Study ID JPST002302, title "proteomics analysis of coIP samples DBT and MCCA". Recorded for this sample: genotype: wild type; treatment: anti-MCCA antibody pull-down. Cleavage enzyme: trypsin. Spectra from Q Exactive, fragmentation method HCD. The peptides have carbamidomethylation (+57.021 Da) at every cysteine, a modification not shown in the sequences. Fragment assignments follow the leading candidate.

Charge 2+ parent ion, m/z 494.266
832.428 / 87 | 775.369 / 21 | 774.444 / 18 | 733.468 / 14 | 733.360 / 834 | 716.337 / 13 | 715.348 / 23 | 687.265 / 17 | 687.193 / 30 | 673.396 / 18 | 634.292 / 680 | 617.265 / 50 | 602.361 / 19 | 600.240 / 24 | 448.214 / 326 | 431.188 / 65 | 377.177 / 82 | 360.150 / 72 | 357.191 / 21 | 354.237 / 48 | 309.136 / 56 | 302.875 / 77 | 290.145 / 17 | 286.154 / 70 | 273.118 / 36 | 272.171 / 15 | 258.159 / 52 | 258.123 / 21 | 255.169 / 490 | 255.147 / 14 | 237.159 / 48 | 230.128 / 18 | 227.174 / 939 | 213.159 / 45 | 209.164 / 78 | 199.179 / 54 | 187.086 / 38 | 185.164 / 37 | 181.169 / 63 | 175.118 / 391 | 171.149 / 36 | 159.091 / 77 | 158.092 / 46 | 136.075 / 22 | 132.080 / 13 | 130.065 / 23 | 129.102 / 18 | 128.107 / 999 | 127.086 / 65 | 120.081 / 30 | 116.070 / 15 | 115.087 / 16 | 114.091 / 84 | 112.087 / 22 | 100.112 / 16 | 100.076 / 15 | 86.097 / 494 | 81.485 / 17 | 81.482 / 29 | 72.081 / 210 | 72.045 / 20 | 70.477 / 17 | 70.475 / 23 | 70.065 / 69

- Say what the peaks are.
  * 175.12 = y1 +R
* 290.15 = y2 +D
* 377.18 = y3 +S
* 448.21 = y4 +A
* 634.29 = y5 +W
* 733.36 = y6 +V
* 832.43 = y7 +V
* 255.17 = b2 +[+42.0106]-LV
* 354.24 = b3 +V
* 158.09 = y1-NH3
* 273.12 = y2-NH3
* 360.15 = y3-NH3
* 431.19 = y4-NH3
* 617.27 = y5-NH3
* 309.14 = y5-NH3²⁺
* 715.35 = y6-H2O
* 716.34 = y6-NH3
* 237.16 = b2-H2O
* 128.11 = a1
* 227.17 = a2
* 230.13 = int. WA-CO
* 258.12 = int. WA
* 258.16 = int. VW-CO
* 286.15 = int. VW
* 357.19 = int. VWA
* 72.08 = imm(V)
* 86.10 = imm(L/I)
* 112.09 = imm(R-NH3)
* 159.09 = imm(W)

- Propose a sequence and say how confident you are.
  [+42.0106]-LVVWASDR
Conf.: fairly confident

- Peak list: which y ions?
  y1, y2, y3, y4, y5, y6 and y7.

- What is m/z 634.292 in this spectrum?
  Assignment for m/z 634.292: y5, i.e. the last 5 residues (WASDR), charge 1+.